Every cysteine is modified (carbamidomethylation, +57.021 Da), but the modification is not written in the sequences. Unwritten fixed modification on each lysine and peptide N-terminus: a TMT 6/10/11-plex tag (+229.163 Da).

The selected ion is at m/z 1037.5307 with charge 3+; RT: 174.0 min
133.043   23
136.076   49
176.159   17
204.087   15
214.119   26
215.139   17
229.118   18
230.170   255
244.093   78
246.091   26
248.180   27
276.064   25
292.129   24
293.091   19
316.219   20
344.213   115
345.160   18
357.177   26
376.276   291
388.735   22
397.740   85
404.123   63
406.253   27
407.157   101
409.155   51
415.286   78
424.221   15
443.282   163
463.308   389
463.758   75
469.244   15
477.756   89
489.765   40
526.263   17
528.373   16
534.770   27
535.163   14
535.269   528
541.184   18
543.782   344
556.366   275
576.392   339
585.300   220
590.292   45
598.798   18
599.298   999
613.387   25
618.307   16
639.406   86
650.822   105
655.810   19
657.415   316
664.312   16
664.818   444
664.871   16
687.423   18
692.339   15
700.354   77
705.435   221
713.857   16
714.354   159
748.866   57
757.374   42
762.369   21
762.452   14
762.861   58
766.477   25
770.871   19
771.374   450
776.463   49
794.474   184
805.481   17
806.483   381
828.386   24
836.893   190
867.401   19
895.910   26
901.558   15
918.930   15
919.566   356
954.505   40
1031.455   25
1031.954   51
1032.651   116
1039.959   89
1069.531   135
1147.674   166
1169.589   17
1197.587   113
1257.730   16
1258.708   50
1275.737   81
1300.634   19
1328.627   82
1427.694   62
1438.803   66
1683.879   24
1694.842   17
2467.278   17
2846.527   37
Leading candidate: NVLTHCDQMVNMYQDILTELSK, probability 0.99
Chemical formula: C128[13C]8H222N32[15N]2O42S3
Calculated monoisotopic mass: 3109.5652 Da
Cleavages seen: 21 of 21
From protein: Inositol polyphosphate 4-phosphatase type II (INPP4B, O15327)
Residues: 299-320
Protein's organism: Homo sapiens
Order taken from the database: none
Fragment assignments: imm(C(cam)) at 133.04, imm(Y) at 136.08, internal-VN at 214.12, internal-LT at 215.14, internal-DI at 229.12, intact tag at 230.17, internal-DQ at 244.09, internal-NM at 246.09, internal-CD at 276.06, internal-YQ at 292.13, a1 at 316.22, b1 at 344.21, internal-MVN at 345.16, internal-QDI at 357.18, y1 at 376.28, b5-18(2+) at 388.74, b5(2+) at 397.74, internal-CDQ at 404.12, internal-YQD at 407.16, internal-NMY at 409.16, a2 at 415.29, b2 at 443.28, y2 at 463.31, b6-17(2+) at 469.24, b6(2+) at 477.76, b7-18(2+) at 526.26, a3 at 528.37, internal-CDQM at 535.16, b7(2+) at 535.27, internal-HCDQ at 541.18, b3 at 556.37, y3 at 576.39, b8-18(2+) at 590.29, b8(2+) at 599.30, b4-18 at 639.41, b9-18(2+) at 655.81, b4 at 657.42, b9(2+) at 664.82, y4-18 at 687.42, y4 at 705.44, b10(2+) at 714.35, b11-18(2+) at 762.37, b11-17(2+) at 762.86, a5 at 766.48, b11(2+) at 771.37, b5-18 at 776.46, b5 at 794.47, y5 at 806.48, b12-17(2+) at 828.39, b12(2+) at 836.89, y6-18 at 901.56, y6 at 919.57, b6 at 954.51, b15-17(2+) at 1031.46, b15-17(2+) M+1 at 1031.95, y7 at 1032.65, b7 at 1069.53, y8 at 1147.67, a8 at 1169.59, b8 at 1197.59, y9-18 at 1257.73, y9-17 at 1258.71, y9 at 1275.74, a9 at 1300.63, b9 at 1328.63, b10 at 1427.69, y10 at 1438.80, y12 at 1683.88

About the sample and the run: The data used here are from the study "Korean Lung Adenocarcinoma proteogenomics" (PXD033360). In terms of species, the sample is from Homo sapiens. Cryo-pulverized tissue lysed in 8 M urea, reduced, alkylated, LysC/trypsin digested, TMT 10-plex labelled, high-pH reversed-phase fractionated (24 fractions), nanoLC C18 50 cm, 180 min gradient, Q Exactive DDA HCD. Sample conditions: material: lung tissue; clinical group: never-smoker lung adenocarcinoma without EGFR or ALK alteration; extract: tryptic peptides, high-pH reversed-phase fraction, global proteome; fraction: 3. Proteins were proteolysed with trypsin. Mass spectrometer: Q Exactive. Fragmentation method: HCD.